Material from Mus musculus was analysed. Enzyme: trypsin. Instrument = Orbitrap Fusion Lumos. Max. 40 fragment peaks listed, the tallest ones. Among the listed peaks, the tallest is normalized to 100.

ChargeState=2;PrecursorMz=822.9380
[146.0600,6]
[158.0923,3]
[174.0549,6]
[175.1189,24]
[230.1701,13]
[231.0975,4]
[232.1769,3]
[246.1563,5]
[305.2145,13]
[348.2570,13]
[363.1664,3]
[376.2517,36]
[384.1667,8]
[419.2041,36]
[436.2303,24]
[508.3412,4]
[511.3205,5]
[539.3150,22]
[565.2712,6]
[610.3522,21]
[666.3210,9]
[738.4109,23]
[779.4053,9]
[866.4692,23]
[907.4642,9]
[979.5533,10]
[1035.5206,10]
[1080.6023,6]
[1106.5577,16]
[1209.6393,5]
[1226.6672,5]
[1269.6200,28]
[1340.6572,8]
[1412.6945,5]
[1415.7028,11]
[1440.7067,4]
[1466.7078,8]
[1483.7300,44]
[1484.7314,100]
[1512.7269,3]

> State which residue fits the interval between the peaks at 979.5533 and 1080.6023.
The gap comes to 101.0490. The residue that fits is threonine (T), residue mass 101.0477.

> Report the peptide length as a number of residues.
11 residues long.

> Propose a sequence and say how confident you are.
(tmtpro)-AYAQQLTEW(kyn)AR (90%)

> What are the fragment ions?
175.1189 = y1, 246.1563 = y2, 436.2303 = y3, 565.2712 = y4, 666.3210 = y5, 779.4053 = y6, 907.4642 = y7, 1035.5206 = y8, 1106.5577 = y9, 1269.6200 = y10, 376.2517 = b1, 539.3150 = b2, 610.3522 = b3, 738.4109 = b4, 866.4692 = b5, 979.5533 = b6, 1080.6023 = b7, 1209.6393 = b8, 158.0923 = y1-NH3, 419.2041 = y3-NH3, 348.2570 = a1, 511.3205 = a2, 231.0975 = internal-TE, 363.1664 = internal-YAQ, 305.2145 = cleaved tag

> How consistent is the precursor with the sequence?
Using the theoretical m/z of 822.9369, one obtains an error of +1.4 ppm.

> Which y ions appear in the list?
y1, y2, y3, y4, y5, y6, y7, y8, y9 and y10.